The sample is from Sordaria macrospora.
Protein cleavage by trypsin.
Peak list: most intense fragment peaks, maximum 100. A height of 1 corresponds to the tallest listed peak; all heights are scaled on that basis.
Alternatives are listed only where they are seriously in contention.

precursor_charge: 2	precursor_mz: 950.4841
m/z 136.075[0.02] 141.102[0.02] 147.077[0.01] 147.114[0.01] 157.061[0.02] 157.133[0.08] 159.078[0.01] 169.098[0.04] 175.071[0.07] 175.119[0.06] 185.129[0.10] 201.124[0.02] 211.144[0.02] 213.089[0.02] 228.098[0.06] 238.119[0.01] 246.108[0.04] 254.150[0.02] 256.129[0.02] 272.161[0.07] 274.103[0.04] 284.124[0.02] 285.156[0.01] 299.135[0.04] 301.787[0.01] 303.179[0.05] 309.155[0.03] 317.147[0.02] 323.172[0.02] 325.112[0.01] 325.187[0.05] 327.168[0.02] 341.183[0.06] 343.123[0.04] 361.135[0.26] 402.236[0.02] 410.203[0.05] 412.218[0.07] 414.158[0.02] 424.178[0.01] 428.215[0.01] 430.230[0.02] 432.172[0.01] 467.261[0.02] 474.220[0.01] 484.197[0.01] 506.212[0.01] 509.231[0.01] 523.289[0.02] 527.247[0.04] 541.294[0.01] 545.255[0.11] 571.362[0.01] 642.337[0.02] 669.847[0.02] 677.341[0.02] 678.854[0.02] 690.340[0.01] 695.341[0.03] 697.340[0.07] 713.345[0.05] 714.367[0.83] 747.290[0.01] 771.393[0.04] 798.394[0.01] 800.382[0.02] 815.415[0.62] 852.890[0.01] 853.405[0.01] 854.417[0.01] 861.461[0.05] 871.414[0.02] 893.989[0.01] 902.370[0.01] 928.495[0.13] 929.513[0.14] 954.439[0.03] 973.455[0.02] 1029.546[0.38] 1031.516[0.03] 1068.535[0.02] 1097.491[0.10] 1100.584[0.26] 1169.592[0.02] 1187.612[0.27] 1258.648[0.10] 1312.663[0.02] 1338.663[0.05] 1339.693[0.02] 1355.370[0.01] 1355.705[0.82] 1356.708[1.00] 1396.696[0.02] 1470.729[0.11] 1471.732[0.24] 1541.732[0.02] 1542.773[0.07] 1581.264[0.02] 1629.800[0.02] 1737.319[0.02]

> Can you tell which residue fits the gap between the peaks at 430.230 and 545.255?
A residue mass of 115.027, that of aspartate (D), matches the observed gap of 115.025.

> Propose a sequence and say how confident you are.
  ALSSADPASATITPWQQR	99%

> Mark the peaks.
y1 175.119
y2 303.179
y5 714.367
y6 815.415
y7 928.495
y8 1029.546
y9 1100.584
y10 1187.612
y11 1258.648
y12 1355.705
y13 1470.729
y14++ 771.393
b2 185.129
b3 272.161
b5 430.230
b6 545.255
b8 713.345
b9 800.382
b10 871.414
y5-NH3 697.340
y6-NH3 798.394
y10-H2O 1169.592
y12-NH3 1338.663
y12-NH3++ 669.847
b3-H2O 254.150
b4-H2O 341.183
b5-H2O 412.218
b6-H2O 527.247
b8-H2O 695.341
b10-H2O 853.405
b11-H2O 954.439
a2 157.133
a5 402.236
internal PA-CO 141.102
internal SS-CO 147.077
internal SS-H2O 157.061
internal SA 159.078
internal PA 169.098
internal SS 175.071
internal LS 201.124
internal DP 213.089
internal SSA-H2O 228.098
internal PAS-H2O 238.119
internal SSA 246.108
internal PAS 256.129
internal SAD 274.103
internal ADP 284.124
internal PASA 327.168
internal SSAD 361.135
internal PASAT 428.215
internal PASATI 541.294
y12 iso1 1356.708

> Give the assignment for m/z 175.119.
m/z 175.119 represents y1, namely the last residue (R), charge 1+.